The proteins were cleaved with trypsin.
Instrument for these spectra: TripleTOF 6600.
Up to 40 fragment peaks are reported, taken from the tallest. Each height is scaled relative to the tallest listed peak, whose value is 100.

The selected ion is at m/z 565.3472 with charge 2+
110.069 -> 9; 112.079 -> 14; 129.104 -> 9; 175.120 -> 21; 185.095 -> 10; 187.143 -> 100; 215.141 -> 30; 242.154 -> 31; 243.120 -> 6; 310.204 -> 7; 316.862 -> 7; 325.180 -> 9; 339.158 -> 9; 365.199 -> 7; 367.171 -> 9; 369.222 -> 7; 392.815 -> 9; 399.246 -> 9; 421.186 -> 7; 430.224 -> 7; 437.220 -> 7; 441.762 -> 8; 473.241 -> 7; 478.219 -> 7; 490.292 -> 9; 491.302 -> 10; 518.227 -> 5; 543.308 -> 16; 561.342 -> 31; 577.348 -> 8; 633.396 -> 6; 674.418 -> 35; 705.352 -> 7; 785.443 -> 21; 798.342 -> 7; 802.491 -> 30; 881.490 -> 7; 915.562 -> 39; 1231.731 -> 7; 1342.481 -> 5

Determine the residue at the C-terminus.
R = arginine.

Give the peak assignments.
| m/z | ion |
|---|---|
| 175.120 | y1 |
| 490.292 | y4 |
| 561.342 | y5 |
| 674.418 | y6 |
| 802.491 | y7 |
| 915.562 | y8 |
| 215.141 | b2 |
| 785.443 | y7-NH3 |
| 187.143 | a2 |

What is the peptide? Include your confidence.
TLLQLATTLR
Confidence in the match: high
Other candidates: n/a

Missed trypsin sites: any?
No missed sites.